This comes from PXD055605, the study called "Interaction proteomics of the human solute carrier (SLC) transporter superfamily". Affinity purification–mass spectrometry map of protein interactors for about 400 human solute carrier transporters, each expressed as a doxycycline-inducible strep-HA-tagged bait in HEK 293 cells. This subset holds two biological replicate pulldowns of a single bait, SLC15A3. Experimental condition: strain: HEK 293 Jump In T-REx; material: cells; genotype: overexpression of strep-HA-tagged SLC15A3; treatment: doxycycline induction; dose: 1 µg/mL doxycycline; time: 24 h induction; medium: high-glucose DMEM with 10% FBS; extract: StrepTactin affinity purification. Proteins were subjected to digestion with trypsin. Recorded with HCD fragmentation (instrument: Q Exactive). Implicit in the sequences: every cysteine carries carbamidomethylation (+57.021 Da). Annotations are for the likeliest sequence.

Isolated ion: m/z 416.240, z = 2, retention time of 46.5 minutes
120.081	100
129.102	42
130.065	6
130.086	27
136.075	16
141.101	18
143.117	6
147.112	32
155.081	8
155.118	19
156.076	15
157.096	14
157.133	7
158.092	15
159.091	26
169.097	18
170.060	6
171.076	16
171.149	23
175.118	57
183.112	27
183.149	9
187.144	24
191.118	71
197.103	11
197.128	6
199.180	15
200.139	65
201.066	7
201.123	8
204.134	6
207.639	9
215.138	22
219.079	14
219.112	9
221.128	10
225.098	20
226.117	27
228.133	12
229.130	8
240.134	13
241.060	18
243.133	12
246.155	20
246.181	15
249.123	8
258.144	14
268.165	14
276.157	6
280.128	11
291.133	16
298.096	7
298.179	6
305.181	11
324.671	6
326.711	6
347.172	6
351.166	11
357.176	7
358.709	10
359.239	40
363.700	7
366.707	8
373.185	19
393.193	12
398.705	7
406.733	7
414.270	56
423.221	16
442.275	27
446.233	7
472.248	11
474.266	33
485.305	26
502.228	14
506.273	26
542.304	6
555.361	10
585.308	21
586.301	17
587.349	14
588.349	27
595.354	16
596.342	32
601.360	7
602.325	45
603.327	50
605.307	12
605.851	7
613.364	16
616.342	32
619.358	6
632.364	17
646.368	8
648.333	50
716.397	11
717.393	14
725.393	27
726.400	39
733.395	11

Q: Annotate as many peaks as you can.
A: y1 at 147.112, y2 at 246.181, y4 at 414.270, y4^2+ at 207.639, y5 at 485.305, y6 at 613.364, b2 at 219.112, b3 at 347.172, b6 at 586.301, y1-H2O at 129.102, y1-NH3 at 130.086, y6-NH3 at 596.342, a2 at 191.118, int(APA) at 240.134, int(PAV) at 268.165, F immonium at 120.081

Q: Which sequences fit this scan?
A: AFQAPAVK
Match probability: 95%

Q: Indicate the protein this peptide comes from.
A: Translocating chain-associated membrane protein 1 (TRAM1, Q15629), residues 328 to 335.

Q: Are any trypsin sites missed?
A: Missed cleavages: none.